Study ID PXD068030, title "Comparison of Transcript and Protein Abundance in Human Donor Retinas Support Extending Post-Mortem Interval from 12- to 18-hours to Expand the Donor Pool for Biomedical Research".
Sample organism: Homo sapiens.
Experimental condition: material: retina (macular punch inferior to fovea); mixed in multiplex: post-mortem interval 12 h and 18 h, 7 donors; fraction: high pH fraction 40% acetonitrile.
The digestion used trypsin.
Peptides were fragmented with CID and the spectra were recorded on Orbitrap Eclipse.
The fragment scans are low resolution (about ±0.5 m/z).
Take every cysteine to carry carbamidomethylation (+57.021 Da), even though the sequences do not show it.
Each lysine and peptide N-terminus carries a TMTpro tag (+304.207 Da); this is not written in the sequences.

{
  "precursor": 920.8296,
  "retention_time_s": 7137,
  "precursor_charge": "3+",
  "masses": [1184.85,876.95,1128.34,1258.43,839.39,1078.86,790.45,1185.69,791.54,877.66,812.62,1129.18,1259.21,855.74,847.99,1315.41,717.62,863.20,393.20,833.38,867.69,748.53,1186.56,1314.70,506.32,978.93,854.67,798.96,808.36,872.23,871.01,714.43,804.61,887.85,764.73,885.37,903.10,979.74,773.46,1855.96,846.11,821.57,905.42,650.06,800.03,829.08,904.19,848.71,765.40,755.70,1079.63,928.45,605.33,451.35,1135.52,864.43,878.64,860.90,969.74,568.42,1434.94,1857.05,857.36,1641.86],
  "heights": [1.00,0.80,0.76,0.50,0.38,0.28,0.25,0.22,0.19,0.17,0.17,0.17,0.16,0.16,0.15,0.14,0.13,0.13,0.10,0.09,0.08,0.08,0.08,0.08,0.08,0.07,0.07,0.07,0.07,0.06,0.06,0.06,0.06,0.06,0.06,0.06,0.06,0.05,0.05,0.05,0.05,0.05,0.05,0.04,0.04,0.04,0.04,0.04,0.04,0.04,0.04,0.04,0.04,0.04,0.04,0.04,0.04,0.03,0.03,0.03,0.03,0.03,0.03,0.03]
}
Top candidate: LDTLCDLYETLTITQAVIFLN [60%]; else LDTLCDLYETLTITQAVIFIN [30%]
Mass alone cannot separate the I and L versions.
Observed mass: 2759.467 Da
Fragment matches under the best match: 1184.85 = b18 2+ | 1128.34 = b17 2+ | 1258.43 = b19 2+ | 1078.86 = b16 2+ | 812.62 = b11-H2O 2+ | 863.20 = b12-H2O 2+ | 393.20 = y3 | 1314.70 = b20 2+ | 506.32 = y4 | 978.93 = b14 2+ | 872.23 = b12 2+ | 1855.96 = b13 | 821.57 = b11 2+ | 905.42 = y8 | 928.45 = b13 2+ | 605.33 = y5 | 1135.52 = b7 | 1857.05 = b13 M+1 | 1641.86 = b11